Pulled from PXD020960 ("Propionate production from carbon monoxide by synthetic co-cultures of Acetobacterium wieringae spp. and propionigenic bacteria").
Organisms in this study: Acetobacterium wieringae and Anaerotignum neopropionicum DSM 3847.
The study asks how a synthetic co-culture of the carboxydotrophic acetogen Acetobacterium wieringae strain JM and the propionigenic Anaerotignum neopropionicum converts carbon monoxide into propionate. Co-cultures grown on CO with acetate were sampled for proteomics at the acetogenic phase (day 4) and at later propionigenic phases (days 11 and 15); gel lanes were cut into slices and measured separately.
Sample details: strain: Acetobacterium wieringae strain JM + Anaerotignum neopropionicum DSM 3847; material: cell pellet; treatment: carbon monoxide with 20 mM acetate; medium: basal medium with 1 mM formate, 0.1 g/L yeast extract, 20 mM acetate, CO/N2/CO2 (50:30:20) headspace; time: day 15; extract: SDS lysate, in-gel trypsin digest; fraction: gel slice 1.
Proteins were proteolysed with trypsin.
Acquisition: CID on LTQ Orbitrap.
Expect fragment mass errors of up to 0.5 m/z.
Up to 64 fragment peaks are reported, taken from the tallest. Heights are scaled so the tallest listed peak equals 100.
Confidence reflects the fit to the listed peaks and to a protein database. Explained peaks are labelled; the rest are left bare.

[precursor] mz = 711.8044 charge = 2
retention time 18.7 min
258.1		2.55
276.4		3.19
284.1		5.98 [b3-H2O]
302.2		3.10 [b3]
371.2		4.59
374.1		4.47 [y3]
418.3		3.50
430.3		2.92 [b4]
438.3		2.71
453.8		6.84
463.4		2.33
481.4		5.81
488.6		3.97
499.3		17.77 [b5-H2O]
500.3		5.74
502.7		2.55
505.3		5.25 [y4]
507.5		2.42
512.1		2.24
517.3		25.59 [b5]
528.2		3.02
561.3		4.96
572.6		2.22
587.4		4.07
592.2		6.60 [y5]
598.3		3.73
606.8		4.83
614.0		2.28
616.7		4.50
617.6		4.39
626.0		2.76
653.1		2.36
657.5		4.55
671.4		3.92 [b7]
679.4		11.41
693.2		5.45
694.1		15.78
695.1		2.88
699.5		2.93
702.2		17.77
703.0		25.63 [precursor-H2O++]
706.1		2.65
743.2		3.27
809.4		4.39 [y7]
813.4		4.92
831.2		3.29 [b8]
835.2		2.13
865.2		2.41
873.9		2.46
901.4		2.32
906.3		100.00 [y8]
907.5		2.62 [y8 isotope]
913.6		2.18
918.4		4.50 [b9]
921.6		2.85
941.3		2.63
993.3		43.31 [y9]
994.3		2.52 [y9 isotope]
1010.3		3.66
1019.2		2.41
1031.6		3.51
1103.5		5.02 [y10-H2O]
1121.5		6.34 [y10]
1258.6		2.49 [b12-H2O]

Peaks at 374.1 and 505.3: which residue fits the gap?
Peak-to-peak difference 131.2; matches methionine (M), residue mass 131.0.

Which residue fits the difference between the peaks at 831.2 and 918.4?
gap=87.2; residue=serine (S); residue mass=87.0

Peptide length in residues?
Number of residues: 13.

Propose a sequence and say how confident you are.
DGEQSPGC(+57.02)SMNLK (0.99)

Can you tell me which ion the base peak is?
The peak at m/z 906.3 is the ion y8, which here means the last 8 residues (PGCSMNLK), charge 1+.